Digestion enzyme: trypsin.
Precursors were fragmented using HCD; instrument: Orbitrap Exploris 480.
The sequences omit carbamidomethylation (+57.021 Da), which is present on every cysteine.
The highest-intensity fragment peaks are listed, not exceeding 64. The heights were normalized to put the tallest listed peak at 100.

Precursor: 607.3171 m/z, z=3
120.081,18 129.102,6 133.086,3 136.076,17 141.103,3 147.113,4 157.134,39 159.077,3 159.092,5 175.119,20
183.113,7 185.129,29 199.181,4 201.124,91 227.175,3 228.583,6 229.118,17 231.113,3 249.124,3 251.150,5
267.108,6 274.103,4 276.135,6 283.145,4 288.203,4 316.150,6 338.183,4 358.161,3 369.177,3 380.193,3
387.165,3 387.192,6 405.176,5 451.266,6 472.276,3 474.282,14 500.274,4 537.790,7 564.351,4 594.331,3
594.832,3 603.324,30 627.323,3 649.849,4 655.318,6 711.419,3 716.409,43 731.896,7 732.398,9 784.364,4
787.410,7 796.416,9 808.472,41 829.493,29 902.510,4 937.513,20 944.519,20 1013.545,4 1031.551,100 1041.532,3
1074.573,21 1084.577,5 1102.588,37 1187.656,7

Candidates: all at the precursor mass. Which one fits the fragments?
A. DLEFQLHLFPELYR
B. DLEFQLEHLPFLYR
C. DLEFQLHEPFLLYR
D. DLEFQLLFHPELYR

Answer: C

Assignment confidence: 99%
Assigned peaks: 201.124 [a2]; 808.472 [y6]; 1074.573 [y8]; 937.513 [y7]; 175.119 [y1]; 120.081 [imm. F]; 229.118 [b2]; 136.076 [imm. Y]; 732.398 [y11(2+) 13C]; 796.416 [y12(2+)]; 1187.656 [y9]; 537.790 [y8(2+)]; 731.896 [y11(2+)]; 787.410 [y12-H2O(2+)]; 451.266 [y3]; 405.176 [internal-EFQ]; 649.849 [y10-NH3(2+)]; 564.351 [y4]; 338.183 [y2]; 387.165 [internal-EFQ-H2O]; 594.832 [y9(2+) 13C]; 358.161 [b3]; 380.193 [internal-LHE]; 711.419 [y5]; 594.331 [y9(2+)]